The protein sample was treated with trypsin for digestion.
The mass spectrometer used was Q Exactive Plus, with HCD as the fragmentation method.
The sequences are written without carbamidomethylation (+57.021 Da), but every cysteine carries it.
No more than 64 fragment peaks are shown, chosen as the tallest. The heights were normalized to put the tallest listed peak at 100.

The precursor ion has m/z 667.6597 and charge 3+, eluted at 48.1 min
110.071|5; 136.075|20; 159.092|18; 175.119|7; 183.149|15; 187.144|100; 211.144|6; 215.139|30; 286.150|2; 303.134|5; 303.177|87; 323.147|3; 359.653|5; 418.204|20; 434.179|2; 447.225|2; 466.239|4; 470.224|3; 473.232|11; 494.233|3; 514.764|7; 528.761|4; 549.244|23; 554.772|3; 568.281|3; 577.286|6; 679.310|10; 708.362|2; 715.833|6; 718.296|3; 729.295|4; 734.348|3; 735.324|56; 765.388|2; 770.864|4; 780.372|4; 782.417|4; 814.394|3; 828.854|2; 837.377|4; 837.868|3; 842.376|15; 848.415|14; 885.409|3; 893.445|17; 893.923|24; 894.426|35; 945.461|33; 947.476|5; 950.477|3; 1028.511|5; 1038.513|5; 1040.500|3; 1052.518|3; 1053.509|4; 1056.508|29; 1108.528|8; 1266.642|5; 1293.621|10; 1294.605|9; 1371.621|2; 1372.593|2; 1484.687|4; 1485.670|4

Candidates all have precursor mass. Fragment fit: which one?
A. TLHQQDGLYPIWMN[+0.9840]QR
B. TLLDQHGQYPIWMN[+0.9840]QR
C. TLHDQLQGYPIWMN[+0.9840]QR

B, TLLDQHGQYPIWMN[+0.9840]QR.

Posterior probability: 0.99
Fragment assignments: a2+ at 187.14 | y2+ at 303.18 | y5+ at 735.32 | y14++ iso1 at 894.43 | y7+ at 945.46 | b2+ at 215.14 | b9+ at 1056.51 | y14++ at 893.92 | y4+ at 549.24 | immonium Y at 136.08 | y3+ at 418.20 | immonium W at 159.09 | b8+ at 893.45 | internal PI-CO at 183.15 | y6+ at 848.42 | y7++ at 473.23 | y10+ at 1293.62 | y8+ at 1108.53 | y1+ at 175.12 | internal PI at 211.14 | y11++ at 715.83 | b10++ at 577.29 | b11+ at 1266.64 | a9+ at 1028.51 | y5-NH3++ at 359.65 | immonium H at 110.07 | b9-H2O+ at 1038.51 | b9++ at 528.76 | y13++ at 837.38 | b10-H2O++ at 568.28 | internal QHG at 323.15 | internal LDQH at 494.23 | y14-NH3++ at 885.41 | y8++ at 554.77 | y5-NH3+ at 718.30 | b6+ at 708.36 | b7+ at 765.39 | y2-NH3+ at 286.15 | b8++ at 447.23 | y13-NH3++ at 828.85